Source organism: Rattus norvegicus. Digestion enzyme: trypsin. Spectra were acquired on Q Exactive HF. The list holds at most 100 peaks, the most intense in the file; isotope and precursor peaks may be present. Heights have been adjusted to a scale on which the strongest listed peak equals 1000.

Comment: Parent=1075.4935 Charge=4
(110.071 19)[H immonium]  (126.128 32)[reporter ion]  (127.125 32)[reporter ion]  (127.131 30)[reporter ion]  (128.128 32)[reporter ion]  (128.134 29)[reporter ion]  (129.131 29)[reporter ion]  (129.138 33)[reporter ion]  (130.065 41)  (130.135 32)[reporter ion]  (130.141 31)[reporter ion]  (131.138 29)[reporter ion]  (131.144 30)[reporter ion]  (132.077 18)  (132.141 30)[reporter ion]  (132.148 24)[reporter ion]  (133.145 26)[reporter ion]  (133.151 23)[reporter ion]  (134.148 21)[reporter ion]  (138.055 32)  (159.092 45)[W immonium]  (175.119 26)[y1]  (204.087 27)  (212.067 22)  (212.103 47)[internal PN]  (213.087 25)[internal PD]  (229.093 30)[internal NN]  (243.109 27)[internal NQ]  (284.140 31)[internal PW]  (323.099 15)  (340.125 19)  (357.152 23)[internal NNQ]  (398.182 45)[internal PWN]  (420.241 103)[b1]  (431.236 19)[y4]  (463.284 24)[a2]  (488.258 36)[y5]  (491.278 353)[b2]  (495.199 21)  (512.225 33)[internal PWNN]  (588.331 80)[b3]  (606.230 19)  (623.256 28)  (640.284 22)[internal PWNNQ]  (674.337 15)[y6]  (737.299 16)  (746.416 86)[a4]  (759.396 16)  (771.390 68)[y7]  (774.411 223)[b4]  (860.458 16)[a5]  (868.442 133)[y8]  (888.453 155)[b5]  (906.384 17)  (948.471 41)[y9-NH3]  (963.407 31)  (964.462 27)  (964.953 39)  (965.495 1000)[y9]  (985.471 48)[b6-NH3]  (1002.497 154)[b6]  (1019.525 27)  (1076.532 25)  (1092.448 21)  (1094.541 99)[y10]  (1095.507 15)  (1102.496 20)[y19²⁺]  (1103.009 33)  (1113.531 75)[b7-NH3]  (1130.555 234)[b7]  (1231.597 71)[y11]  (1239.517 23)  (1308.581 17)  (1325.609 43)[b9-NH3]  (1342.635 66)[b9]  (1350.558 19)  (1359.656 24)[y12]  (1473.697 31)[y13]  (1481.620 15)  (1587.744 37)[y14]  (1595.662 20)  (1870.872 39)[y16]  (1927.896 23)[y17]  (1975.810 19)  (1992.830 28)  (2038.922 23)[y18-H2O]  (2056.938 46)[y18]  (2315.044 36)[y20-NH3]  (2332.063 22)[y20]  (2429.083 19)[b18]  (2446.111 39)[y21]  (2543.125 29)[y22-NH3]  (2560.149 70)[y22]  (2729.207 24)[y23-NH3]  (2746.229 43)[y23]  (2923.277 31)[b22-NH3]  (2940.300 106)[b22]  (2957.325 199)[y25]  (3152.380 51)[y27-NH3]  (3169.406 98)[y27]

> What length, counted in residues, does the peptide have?
It contains 34 residues.

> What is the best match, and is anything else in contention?
#1 [TMTpro]-DAPWNNQPDPNWNNQFEGPWNNQHEPPPWGGAQR (prob. 0.99)

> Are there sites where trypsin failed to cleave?
No missed cleavages.

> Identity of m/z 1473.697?
At m/z 1473.697 the ion is y13, which denotes the last 13 residues (NQHEPPPWGGAQR), charge 1+.

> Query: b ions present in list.
b1, b2, b3, b4, b5, b6, b7, b9, b18 and b22.

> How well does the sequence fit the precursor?
Since the calculated m/z is 1075.4936, the error works out to -0.1 ppm.